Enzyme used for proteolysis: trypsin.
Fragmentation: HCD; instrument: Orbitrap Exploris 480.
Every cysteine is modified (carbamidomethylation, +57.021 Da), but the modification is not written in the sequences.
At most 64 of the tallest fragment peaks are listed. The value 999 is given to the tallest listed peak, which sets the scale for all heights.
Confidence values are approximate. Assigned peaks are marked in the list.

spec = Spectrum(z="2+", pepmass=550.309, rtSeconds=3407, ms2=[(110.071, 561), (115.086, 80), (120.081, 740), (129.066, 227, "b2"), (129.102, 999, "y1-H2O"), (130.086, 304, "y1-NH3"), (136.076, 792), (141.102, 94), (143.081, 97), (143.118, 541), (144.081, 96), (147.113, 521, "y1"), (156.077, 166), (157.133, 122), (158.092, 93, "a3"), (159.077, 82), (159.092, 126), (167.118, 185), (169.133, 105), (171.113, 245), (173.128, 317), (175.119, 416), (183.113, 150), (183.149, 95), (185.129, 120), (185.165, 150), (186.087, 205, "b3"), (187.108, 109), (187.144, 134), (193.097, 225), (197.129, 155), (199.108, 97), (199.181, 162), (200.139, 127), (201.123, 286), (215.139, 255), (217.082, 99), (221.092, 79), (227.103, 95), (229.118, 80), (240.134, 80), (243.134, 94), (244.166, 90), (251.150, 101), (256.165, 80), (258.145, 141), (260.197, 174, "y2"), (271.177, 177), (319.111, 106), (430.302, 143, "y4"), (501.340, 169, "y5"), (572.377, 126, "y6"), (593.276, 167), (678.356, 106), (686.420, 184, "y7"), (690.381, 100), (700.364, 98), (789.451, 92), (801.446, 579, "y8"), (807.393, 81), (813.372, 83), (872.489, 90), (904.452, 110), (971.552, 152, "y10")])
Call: GAGLDNAAGLLK (confidence 99%)
Mods: none
Calculated mass: 1098.6033 Da
Share of listed intensity explained: 30%
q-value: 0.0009
Measured neutral mass: 1098.603 Da
Residues whose order the peaks leave open: G1-A2, G9-L10